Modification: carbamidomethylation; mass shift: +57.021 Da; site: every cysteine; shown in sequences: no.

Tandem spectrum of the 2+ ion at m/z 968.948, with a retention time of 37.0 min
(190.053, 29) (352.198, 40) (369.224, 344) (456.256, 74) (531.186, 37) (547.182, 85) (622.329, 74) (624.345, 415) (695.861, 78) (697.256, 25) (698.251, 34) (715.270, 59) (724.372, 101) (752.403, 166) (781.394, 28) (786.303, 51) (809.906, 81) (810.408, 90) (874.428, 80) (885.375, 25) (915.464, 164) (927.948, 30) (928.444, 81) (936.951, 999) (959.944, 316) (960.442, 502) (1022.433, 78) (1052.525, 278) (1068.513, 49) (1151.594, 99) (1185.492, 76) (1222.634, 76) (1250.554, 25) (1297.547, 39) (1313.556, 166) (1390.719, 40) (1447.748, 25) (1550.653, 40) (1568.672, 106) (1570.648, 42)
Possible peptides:
* [+42.0106]-M[+15.9949]EGNGPAAVHYQPASPPR (confidence 0.99)
Modified residues: acetylation on the N-terminus and oxidation on M1
Formula: C83H125N25O27S
Intensity explained: 92%
From protein: Protein N-terminal glutamine amidohydrolase (NTAQ1, Q96HA8)
Location: 1-18
Taxon: Homo sapiens
What each peak is: 369.224 y3, 456.256 y4, 624.345 y6, 752.403 y7, 915.464 y8, 1052.525 y9, 1151.594 y10, 1222.634 y11, 1390.719 y13, 695.861 y13^2, 1447.748 y14, 724.372 y14^2, 781.394 y15^2, 809.906 y16^2, 874.428 y17^2, 190.053 b1, 547.182 b5, 715.270 b7, 786.303 b8, 885.375 b9, 1022.433 b10, 1185.492 b11, 1313.556 b12, 1568.672 b15, 352.198 y3-17, 697.256 b7-18, 1550.653 b15-18, 936.951 p-64^2, 959.944 p-18^2, 960.442 p-17^2, 810.408 y16^2+i

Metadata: organism=Homo sapiens. Proteins were cut into peptides with trypsin. Fragmented by HCD.